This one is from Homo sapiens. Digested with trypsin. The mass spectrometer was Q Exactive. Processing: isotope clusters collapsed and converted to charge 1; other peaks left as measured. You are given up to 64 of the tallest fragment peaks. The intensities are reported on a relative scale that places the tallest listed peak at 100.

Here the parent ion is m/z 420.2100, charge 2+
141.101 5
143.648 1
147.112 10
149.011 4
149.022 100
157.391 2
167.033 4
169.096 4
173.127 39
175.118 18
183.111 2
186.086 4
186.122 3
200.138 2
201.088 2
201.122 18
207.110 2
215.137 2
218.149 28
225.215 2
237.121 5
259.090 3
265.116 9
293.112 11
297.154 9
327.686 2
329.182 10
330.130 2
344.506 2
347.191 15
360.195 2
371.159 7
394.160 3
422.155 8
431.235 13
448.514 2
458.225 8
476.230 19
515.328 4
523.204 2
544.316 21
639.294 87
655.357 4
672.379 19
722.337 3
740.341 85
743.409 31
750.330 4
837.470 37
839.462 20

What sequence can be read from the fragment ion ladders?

Precursor record: m/z 420.2100 | charge 2+ | neutral mass 838.405 Da.

Reading the y ions from the C-terminus, with water plus a proton (19.018) as the start:
y1 147.112: +128.094 = K
y2 218.149: +71.037 = A
y3 347.191: +129.042 = E
y4 476.230: +129.039 = E
y5 639.294: +163.064 = Y
y6 740.341: +101.047 = T
Last y -> MH+ (whole peptide): 99.07 = V

This spectrum was matched to VTYEEAK, which has a computed mass of 838.407 Da.

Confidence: secure
Annotation:
m/z 639.294: y5
m/z 740.341: y6
m/z 173.127: a2
m/z 218.149: y2
m/z 476.230: y4
m/z 201.122: b2
m/z 347.191: y3
m/z 293.112: int YE
m/z 329.182: y3-H2O
m/z 147.112: y1
m/z 265.116: int TY
m/z 458.225: y4-H2O
m/z 422.155: int YEE
m/z 237.121: int TY-CO
m/z 394.160: int TYE
m/z 259.090: int EE
m/z 722.337: y6-H2O
m/z 183.111: b2-H2O
m/z 200.138: y2-H2O